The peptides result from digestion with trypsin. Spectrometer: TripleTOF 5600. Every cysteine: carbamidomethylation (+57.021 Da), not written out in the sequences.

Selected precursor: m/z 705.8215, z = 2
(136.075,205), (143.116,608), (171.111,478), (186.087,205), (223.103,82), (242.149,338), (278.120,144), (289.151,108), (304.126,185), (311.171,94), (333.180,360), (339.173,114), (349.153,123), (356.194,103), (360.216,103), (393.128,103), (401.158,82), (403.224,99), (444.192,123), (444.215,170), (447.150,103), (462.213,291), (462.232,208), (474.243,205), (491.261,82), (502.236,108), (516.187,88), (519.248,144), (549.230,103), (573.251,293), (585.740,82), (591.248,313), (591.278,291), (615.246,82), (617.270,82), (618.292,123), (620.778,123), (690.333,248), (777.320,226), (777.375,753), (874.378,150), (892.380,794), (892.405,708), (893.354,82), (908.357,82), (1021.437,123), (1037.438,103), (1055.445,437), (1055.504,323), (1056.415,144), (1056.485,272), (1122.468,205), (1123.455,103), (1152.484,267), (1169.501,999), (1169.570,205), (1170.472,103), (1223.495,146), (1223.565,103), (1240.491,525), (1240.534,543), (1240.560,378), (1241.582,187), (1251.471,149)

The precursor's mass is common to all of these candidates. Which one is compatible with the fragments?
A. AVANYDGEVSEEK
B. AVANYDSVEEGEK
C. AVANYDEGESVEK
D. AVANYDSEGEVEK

B, peptide AVANYDSVEEGEK.

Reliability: confident, 99%
Annotated peaks: 136.08: imm(Y); 143.12: a2; 171.11: b2; 186.09: int. AN; 242.15: b3; 333.18: y3; 339.17: b4-NH3; 349.15: int. ANY; 356.19: b4; 444.22: y4-H2O; 462.21: y4; 491.26: a5; 502.24: b5-NH3; 519.25: b5; 573.25: y5-H2O; 620.78: y11 2+; 690.33: y6; 777.38: y7; 874.38: y8-H2O; 892.38: y8; 1037.44: y9-H2O; 1055.45: y9; 1152.48: y10-NH3; 1169.50: y10; 1223.50: y11-NH3; 1240.53: y11